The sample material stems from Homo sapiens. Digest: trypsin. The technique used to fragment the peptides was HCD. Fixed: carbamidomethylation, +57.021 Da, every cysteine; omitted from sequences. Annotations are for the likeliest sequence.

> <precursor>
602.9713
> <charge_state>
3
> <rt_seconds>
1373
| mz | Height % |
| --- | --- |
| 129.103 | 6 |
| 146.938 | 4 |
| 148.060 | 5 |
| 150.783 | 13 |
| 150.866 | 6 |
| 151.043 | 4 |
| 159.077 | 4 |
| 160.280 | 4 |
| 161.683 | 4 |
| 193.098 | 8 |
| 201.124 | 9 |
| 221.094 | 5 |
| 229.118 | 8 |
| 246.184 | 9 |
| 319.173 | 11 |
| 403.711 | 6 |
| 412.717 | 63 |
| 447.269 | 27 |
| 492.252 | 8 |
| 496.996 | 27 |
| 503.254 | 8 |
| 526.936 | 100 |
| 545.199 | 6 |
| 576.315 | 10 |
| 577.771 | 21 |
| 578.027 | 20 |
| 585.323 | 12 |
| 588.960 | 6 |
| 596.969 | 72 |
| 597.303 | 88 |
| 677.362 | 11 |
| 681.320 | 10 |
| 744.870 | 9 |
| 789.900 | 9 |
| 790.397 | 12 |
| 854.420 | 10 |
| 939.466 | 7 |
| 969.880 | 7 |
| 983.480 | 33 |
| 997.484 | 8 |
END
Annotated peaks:
- 201.124: a2
- 229.118: b2
- 319.173: y3
- 403.711: y7-H2O 2+
- 412.717: y7 2+
- 447.269: y4
- 492.252: b8 2+
- 526.936: y13 3+
- 576.315: y5
- 596.969: prec-H2O 3+
- 597.303: prec-NH3 3+
- 677.362: y6
- 744.870: b12 2+
- 789.900: y13 2+
- 790.397: y13 2+ 13C
- 854.420: y14 2+
- 939.466: y8
- 983.480: b8
Interpretation: VEERPEKDFTEKGSR
Estimated probability: 0.99
PTMs: none; Calculated monoisotopic mass: 1805.8908 Da; Matched intensity: 72%; From protein: Leucine-rich repeat flightless-interacting protein 1 (LRRFIP1, Q32MZ4); Protein's organism: Homo sapiens; Measured neutral mass: 1805.892 Da